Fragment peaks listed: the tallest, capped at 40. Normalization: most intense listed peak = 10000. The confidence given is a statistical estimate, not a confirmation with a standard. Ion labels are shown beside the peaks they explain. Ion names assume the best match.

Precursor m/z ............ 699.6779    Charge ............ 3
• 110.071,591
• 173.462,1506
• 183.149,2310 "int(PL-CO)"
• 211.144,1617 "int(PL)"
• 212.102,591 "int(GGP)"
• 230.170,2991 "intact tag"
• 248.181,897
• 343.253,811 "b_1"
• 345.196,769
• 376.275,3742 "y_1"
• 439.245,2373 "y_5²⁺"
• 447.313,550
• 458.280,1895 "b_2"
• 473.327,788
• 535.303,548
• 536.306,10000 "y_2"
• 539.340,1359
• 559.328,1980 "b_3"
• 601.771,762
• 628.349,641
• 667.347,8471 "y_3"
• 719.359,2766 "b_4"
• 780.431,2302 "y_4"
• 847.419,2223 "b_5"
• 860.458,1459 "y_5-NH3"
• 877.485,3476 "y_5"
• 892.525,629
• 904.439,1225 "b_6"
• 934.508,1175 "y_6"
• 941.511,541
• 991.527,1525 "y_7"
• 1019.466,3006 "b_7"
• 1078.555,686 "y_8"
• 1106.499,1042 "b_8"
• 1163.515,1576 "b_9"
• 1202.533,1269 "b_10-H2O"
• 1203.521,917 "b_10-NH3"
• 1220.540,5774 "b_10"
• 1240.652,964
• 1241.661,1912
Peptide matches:
* [TMT6plex]-IDTC[Carbamidomethyl]QGDSGGPLMC[Carbamidomethyl]K[TMT6plex]	very strong, 99%
PTMs: a TMT 6/10/11-plex tag on the N-terminus, carbamidomethylation on C4, carbamidomethylation on C14 and a TMT 6/10/11-plex tag on K15 | Elemental formula: C80[13C]8H147N21[15N]2O29S3 | Calculated mass: 2096.0106 Da | Precursor error: +0.6 ppm | Bonds covered: 14 of 14 | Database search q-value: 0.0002 | Protein: Acrosin (ACR, P10323) | Species: Homo sapiens | Neutral mass: 2096.012 Da | Stretches of unproven order: none

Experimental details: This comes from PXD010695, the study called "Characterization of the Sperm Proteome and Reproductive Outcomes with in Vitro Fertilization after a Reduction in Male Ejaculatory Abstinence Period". The origin of the sample is Homo sapiens. Conditions of this sample: material: sperm from semen; clinical group: normal. Peptides were produced with trypsin as the protease. Tandem mass spectra were obtained on Orbitrap Fusion by means of HCD fragmentation.